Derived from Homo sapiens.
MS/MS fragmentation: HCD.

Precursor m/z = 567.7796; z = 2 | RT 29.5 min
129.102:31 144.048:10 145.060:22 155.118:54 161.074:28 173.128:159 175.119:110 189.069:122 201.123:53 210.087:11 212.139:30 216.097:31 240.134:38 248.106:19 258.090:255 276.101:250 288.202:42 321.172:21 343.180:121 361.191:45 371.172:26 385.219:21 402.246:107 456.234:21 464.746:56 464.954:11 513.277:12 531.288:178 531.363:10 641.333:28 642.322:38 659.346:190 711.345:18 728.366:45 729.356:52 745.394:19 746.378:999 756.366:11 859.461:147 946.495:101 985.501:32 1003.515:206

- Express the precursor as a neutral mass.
  1133.545 Da, found by subtracting 1.00728 from the m/z and multiplying the difference by 2.

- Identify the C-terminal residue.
  Arginine (R).

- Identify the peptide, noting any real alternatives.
  MGSISQQ[+0.9840]NIR (prob. 95%)

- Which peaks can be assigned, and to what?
  175.12 y(1) | 288.20 y(2) | 402.25 y(3) | 531.29 y(4) | 659.35 y(5) | 746.38 y(6) | 859.46 y(7) | 946.50 y(8) | 1003.52 y(9) | 189.07 b(2) | 276.10 b(3) | 385.22 y(3)-NH3 | 513.28 y(4)-H2O | 642.32 y(5)-NH3 | 728.37 y(6)-H2O | 729.36 y(6)-NH3 | 464.75 y(8)-H2O^2+ | 985.50 y(9)-H2O | 258.09 b(3)-H2O | 371.17 b(4)-H2O | 161.07 a(2) | 248.11 a(3) | 145.06 int GS | 173.13 int SI-CO | 201.12 int SI | 216.10 int SQ